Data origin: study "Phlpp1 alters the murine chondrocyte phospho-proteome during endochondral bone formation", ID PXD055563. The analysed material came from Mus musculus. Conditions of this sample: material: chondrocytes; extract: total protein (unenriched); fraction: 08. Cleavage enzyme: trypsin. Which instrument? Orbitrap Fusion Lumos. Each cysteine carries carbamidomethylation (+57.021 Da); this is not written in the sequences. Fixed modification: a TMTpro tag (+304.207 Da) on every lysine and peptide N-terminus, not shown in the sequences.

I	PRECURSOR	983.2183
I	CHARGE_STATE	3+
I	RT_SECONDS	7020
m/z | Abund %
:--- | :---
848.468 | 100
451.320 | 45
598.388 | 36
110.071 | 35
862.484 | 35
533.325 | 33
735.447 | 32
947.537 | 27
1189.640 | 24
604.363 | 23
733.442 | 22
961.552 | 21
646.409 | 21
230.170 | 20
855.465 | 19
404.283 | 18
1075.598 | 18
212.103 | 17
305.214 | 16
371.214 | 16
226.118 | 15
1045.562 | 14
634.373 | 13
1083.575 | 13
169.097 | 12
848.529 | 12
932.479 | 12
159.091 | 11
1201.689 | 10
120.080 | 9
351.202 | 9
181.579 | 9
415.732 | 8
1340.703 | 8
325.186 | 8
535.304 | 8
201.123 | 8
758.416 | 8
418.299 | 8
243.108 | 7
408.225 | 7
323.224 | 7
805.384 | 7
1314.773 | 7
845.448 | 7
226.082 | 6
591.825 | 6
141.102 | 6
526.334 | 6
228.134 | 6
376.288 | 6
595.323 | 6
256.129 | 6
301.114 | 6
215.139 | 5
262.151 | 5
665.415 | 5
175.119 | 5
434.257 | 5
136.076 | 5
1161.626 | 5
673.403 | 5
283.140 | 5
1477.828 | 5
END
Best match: VELSDVQNPAISITDNVLHFK (99%)
Elemental formula: C120[13C]14H217N29[15N]4O40
Precursor error: +0.6 ppm
Backbone bonds with an ion: 13 of 20
Observed mass: 2946.633 Da
Order not shown by the fragments: P9-I11, S12-V17
Fragment assignments:
imm(H) 110.071
imm(F) 120.080
int PA-CO 141.102
int PA 169.097
int LS 201.123
int NP 212.103
int IT 215.139
int VQ 228.134
int QN 243.108
int NPA 283.140
whole tag 305.214
a1+ 376.288
b1+ 404.283
y1+ 451.320
b2+ 533.325
y2+ 598.388
b3+ 646.409
b4+ 733.442
y3+ 735.447
b5+ 848.468
y4+ 848.529
b6+ 947.537
b7+ 1075.598
b8+ 1189.640
b10-NH3+ 1340.703
y10+ 1477.828
Probable second peptide in the scan: ETVVEVPQVTWEDIGGLEDVK [z=3] - b2+ 535.304, b3+ 634.373, y3+ 665.415, b5+ 862.484, b6+ 961.552